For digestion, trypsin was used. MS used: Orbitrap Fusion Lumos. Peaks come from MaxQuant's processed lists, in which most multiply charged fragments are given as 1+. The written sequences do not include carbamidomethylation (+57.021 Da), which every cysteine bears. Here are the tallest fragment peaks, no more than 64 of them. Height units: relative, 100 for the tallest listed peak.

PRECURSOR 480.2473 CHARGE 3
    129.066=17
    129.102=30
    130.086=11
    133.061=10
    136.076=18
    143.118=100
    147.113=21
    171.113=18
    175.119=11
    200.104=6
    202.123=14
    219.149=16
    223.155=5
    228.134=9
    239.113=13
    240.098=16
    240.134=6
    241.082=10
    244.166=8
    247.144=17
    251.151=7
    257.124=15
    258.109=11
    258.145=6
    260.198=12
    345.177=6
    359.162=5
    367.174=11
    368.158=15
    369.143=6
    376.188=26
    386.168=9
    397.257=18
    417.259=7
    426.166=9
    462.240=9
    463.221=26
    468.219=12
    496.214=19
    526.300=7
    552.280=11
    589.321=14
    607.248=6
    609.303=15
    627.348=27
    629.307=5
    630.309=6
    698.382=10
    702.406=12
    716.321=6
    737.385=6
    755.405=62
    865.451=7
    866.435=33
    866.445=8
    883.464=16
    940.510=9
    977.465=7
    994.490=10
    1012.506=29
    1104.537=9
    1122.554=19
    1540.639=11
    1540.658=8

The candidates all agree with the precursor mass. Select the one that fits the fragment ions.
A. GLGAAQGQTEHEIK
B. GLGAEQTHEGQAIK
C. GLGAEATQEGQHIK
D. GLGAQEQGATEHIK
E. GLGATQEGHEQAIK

Answer: D
In terms of matched b and y ions, the counts are 5 for A, 5 for B, 5 for C, 11 for D and 4 for E.

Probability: 99%
Fragment annotation: 129.066 [int GA], 129.102 [y1-H2O], 130.086 [y1-NH3], 143.118 [a2], 147.113 [y1], 171.113 [b2], 200.104 [int AQ], 223.155 [int HI-CO], 228.134 [b3], 240.098 [int QE-H2O], 251.151 [int HI], 257.124 [int GAQ], 258.109 [int QE], 260.198 [y2], 368.158 [int TEH], 386.168 [int QEQ], 397.257 [y3], 526.300 [y4], 627.348 [y5], 698.382 [y6], 755.405 [y7], 865.451 [y8-H2O], 866.435 [y8-NH3], 883.464 [y8], 994.490 [y9-H2O], 1012.506 [y9], 1122.554 [y10-H2O]